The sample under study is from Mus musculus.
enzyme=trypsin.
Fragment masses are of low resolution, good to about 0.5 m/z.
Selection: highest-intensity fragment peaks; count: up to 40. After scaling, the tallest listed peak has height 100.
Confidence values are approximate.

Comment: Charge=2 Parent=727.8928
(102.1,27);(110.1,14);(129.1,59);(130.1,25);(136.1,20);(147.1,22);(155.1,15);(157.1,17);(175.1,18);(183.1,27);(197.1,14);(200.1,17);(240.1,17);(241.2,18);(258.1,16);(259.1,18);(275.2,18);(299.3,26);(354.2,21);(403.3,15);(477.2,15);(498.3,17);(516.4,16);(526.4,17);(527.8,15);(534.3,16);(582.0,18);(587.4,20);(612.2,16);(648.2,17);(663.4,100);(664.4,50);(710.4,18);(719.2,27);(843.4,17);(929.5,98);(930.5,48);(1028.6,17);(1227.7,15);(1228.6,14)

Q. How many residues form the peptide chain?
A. 13 residues.

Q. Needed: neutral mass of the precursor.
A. It is 1453.771 Da, since (m/z − 1.00728) × 2 gives that value.

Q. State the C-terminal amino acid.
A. Residue: arginine (R).

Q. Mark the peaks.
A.
157.1,y1-H2O
175.1,y1
200.1,a2
299.3,b3
498.3,a5
526.4,b5
534.3,y4-NH3
648.2,y5
929.5,y8
930.5,y8 iso1
1028.6,y9
1227.7,y11
1228.6,y11 iso1

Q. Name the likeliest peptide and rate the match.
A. KVAQVPLAPEC(+57.02)SR, high, 99%

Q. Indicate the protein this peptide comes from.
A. Glypican-1 (Gpc1, Q9QZF2), residues 235 to 247.

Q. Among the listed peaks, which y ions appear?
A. y1, y5, y8, y9 and y11.

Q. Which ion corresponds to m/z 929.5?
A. mz=929.5; ion=y8; description=the last 8 residues (PLAPECSR), charge 1+

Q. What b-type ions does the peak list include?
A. b3 and b5.